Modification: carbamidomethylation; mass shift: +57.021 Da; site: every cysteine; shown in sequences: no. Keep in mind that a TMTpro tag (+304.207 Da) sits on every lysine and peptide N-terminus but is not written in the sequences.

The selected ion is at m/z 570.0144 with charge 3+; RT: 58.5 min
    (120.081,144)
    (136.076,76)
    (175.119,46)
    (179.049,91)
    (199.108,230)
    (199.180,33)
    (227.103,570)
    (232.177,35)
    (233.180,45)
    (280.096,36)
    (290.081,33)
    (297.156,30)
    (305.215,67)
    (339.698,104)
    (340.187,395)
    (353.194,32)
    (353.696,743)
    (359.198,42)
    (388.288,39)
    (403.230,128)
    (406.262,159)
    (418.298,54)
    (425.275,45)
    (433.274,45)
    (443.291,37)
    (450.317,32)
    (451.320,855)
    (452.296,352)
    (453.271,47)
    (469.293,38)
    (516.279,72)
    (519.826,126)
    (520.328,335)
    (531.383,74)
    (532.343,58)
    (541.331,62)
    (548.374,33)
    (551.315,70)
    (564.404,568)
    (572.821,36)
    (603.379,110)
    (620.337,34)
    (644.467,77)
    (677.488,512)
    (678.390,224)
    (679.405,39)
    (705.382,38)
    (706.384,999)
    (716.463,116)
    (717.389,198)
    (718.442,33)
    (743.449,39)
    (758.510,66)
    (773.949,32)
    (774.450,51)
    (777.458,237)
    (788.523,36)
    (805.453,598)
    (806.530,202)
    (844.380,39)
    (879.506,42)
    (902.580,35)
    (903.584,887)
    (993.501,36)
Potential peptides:
#1 TYHVPELIK, confident
Modifications: only the fixed ones
Elemental formula: C68[13C]14H132N14[15N]4O20
Calculated mass: 1707.0216 Da
Explained intensity: 76%
Backbone bonds with an ion: 7 of 8
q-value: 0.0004
Source protein: Leucine-rich PPR motif-containing protein, mitochondrial (Lrpprc, Q6PB66)
Protein positions: 631-639
Species: Mus musculus
Observed mass: 1707.021 Da
Residues whose order the peaks leave open: Y2-H3
Matched peaks:
mz,ion
136.076,Y immonium
199.108,internal PE-CO
227.103,internal PE
305.215,whole tag
340.187,internal PEL
353.696,b3^2
403.230,b4^2
406.262,b1
443.291,y5-H2O^2
451.320,y1
452.296,y5^2
453.271,internal PELI
516.279,b6^2
541.331,a2
551.315,b2-H2O
564.404,y2
572.821,b7^2
677.488,y3
678.390,a3
706.384,b3
777.458,a4
788.523,y4-H2O
805.453,b4
806.530,y4
903.584,y5

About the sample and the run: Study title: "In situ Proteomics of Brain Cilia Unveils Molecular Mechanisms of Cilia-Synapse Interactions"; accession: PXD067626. The biological material was derived from Mus musculus. Protease: trypsin. Frag. method: HCD.